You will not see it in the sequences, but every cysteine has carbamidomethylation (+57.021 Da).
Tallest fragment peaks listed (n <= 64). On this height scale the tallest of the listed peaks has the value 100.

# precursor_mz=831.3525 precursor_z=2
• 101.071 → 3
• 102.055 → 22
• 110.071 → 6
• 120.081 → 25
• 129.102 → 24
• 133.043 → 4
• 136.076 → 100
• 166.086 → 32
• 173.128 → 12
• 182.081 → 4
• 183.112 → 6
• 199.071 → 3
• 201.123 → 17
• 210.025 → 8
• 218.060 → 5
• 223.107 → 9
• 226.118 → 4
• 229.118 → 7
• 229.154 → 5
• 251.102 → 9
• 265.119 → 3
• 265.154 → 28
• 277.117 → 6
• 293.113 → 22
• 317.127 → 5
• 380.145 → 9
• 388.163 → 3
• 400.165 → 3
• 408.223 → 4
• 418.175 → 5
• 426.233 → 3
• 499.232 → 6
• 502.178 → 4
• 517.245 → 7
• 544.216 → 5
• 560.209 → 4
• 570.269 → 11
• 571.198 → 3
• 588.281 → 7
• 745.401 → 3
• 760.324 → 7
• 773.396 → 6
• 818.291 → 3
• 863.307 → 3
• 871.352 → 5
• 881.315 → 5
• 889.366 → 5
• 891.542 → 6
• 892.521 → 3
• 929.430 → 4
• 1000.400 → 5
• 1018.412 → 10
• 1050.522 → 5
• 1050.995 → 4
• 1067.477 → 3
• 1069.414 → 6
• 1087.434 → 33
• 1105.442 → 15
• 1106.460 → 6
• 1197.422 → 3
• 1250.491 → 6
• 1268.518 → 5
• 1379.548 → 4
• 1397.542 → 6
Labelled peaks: 166.086: y1 +F | 265.154: y2 +V | 201.123: b2 +TV | 418.175: b4 +GC | 517.245: b5 +V | 588.281: b6 +A | 760.324: b8 +GD | 889.366: b9 +E | 1018.412: b10 +E | 1105.442: b11 +S | 1268.518: b12 +Y | 1397.542: b13 +E | 183.112: b2-H2O | 400.165: b4-H2O | 499.232: b5-H2O | 570.269: b6-H2O | 871.352: b9-H2O | 1000.400: b10-H2O | 1087.434: b11-H2O | 1250.491: b12-H2O | 1379.548: b13-H2O | 173.128: a2 | 218.060: int(GC) | 223.107: int(SY-CO) | 229.118: int(EV) | 251.102: int(SY) | 265.119: int(YE-CO) | 293.113: int(YE) | 317.127: int(VGC) | 380.145: int(ESY) | 388.163: int(GCVA) | 102.055: imm(E) | 120.081: imm(F) | 133.043: imm(C(cam)) | 136.076: imm(Y)
What it could be: {"TVGCVAGDEESYEVF": "99%"}
PTMs: only the fixed ones
Calculated monoisotopic mass: 1660.6927 Da
Intensity explained: 76%
Measured neutral mass: 1660.690 Da
Residues the ladder does not order: T1-V2, G3-C4, G7-D8

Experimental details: The sample comes from Homo sapiens. The digestion used chymotrypsin. MS2 spectra: HCD, acquired on Q Exactive Plus.